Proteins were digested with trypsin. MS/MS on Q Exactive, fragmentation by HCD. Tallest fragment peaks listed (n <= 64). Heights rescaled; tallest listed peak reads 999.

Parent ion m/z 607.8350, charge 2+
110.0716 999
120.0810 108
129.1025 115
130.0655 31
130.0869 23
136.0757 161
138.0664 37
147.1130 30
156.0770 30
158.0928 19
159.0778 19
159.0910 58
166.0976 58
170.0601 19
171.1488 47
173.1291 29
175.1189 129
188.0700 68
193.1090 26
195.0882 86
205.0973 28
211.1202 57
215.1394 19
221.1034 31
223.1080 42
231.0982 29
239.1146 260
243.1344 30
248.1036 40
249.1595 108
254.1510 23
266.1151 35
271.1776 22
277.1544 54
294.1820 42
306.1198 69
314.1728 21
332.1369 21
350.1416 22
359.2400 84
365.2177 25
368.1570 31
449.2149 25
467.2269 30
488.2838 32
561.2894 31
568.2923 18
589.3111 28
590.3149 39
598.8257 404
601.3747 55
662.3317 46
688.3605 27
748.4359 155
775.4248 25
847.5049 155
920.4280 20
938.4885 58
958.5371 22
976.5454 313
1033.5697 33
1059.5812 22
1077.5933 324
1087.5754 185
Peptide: HTEVFLEALR, confident, 99%
Modifications: none | Chemical formula: C55H87N15O16 | Calculated monoisotopic mass: 1213.6455 Da | Backbone bonds with an ion: 8 of 9 | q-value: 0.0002 | Observed mass: 1213.655 Da | Order not fixed by the main ion series: A8-L9
Explained peaks: [(110.07, "immonium H"), (120.08, "immonium F"), (158.09, "y1-NH3"), (175.12, "y1"), (211.12, "a2"), (215.14, "internal LE-CO"), (221.10, "b2-H2O"), (231.10, "internal TE"), (239.11, "b2"), (243.13, "internal LE"), (271.18, "y2-NH3"), (314.17, "internal LEA"), (350.14, "b3-H2O"), (359.24, "y3"), (368.16, "b3"), (449.21, "b4-H2O"), (467.23, "b4"), (488.28, "y4"), (598.83, "prec-H2O++"), (601.37, "y5"), (748.44, "y6"), (847.50, "y7"), (958.54, "y8-H2O"), (976.55, "y8"), (1059.58, "y9-H2O"), (1077.59, "y9")]